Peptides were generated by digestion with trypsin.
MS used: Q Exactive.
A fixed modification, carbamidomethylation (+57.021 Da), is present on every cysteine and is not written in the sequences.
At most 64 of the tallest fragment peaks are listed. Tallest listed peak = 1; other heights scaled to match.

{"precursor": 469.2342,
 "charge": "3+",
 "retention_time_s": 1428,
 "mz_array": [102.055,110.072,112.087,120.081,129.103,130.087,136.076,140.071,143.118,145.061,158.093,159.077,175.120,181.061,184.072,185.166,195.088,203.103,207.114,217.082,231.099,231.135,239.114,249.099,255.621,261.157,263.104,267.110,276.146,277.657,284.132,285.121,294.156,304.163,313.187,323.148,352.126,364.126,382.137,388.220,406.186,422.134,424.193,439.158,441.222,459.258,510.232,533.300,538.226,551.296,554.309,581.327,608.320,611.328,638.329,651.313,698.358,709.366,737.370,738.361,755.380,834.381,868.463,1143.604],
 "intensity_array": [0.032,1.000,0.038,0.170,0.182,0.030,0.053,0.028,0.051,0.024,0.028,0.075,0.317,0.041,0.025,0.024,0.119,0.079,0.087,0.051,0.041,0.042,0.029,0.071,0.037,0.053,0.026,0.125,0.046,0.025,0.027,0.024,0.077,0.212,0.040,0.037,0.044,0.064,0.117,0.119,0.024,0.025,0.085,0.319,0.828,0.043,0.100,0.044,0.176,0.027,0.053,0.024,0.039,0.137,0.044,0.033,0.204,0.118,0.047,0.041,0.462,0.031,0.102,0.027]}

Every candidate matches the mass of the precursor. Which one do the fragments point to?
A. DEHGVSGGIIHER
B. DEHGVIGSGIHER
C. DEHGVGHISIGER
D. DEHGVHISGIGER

B, sequence DEHGVIGSGIHER.

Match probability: 99%
Identified fragments: 175.120 -> y1 | 304.163 -> y2 | 441.222 -> y3 | 554.309 -> y4 | 277.657 -> y4(2+) | 611.328 -> y5 | 698.358 -> y6 | 755.380 -> y7 | 868.463 -> y8 | 382.137 -> b3 | 439.158 -> b4 | 538.226 -> b5 | 651.313 -> b6 | 158.093 -> y1-NH3 | 424.193 -> y3-NH3 | 737.370 -> y7-H2O | 738.361 -> y7-NH3 | 1143.604 -> y11-H2O | 364.126 -> b3-H2O | 834.381 -> b9-H2O | 217.082 -> a2 | 510.232 -> a5 | 145.061 -> int(GS) | 195.088 -> int(HG) | 239.114 -> int(EH-CO) | 249.099 -> int(EH-H2O) | 267.110 -> int(EH) | 294.156 -> int(HGV) | 102.055 -> immonium E | 110.072 -> immonium H | 112.087 -> immonium R-NH3